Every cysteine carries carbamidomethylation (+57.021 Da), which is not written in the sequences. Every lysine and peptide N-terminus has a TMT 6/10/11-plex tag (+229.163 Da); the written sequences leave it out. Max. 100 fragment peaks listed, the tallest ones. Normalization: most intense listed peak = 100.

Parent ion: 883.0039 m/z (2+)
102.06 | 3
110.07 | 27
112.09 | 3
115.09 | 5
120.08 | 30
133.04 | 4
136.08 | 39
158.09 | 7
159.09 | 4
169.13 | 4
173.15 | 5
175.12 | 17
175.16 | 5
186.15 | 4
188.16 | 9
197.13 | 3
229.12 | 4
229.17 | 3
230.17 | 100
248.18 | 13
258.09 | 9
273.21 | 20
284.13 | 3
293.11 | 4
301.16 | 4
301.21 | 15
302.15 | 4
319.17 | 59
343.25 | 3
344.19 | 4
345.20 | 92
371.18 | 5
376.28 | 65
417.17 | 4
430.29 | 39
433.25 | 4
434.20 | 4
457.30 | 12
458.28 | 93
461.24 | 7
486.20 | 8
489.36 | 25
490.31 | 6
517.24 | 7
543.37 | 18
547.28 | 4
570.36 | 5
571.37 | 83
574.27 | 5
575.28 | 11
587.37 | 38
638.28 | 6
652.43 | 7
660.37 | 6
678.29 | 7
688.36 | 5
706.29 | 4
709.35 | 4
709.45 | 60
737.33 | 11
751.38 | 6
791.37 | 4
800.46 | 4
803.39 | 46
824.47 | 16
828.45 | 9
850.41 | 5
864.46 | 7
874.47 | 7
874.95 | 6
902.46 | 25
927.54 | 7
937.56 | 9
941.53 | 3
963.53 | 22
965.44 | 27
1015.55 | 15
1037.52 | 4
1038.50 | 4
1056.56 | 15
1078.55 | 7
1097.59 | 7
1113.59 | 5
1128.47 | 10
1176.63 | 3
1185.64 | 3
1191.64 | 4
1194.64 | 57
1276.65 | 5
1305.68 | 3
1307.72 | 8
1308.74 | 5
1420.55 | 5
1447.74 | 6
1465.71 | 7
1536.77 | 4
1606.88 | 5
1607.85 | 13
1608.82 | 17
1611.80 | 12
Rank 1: DILPCLDGYLK
Match confidence: very strong
PTMs: only the fixed ones
Elemental formula: C75[13C]8H135N15[15N]2O22S
From protein: DNA-dependent protein kinase catalytic subunit (PRKDC, P78527)
Order not shown by the fragments: none
What each peak is: 376.28 (y1); 489.36 (y2); 652.43 (y3); 709.45 (y4); 824.47 (y5); 937.56 (y6); 1097.59 (y7); 1194.64 (y8); 1307.72 (y9); 345.20 (b1); 458.28 (b2); 571.37 (b3); 828.45 (b5); 941.53 (b6); 1056.56 (b7); 1113.59 (b8); 1276.65 (b9); 1176.63 (y8-H2O); 430.29 (a2); 543.37 (a3); 229.12 (internal LD); 258.09 (internal PC); 371.18 (internal LPC); 486.20 (internal PCLD); 706.29 (internal PCLDGY); 133.04 (C(cam) immonium); 136.08 (Y immonium); 230.17 (tag ion)
Further peaks fit a co-eluting peptide: ACNLDVILGFDGSR [z=2] - 175.12 (y1); 319.17 (y3); 461.24 (b2); 575.28 (b3); 638.28 (y6); 688.36 (b4); 751.38 (y7); 803.39 (b5); 864.46 (y8); 902.46 (b6); 963.53 (y9); 1015.55 (b7); 1078.55 (y10); 1185.64 (b9); 1191.64 (y11); 1305.68 (y12); 1447.74 (b11); 1465.71 (y13)

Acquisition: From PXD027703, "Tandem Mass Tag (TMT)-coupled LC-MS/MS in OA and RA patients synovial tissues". Sample species: Homo sapiens. Recorded for this sample: run type: fraction series; material: synovial tissue; mixed groups: rheumatoid arthritis pools and osteoarthritis pools; extract: high pH reversed-phase peptide fraction. The digestion used trypsin. Run on Q Exactive, fragmented with HCD.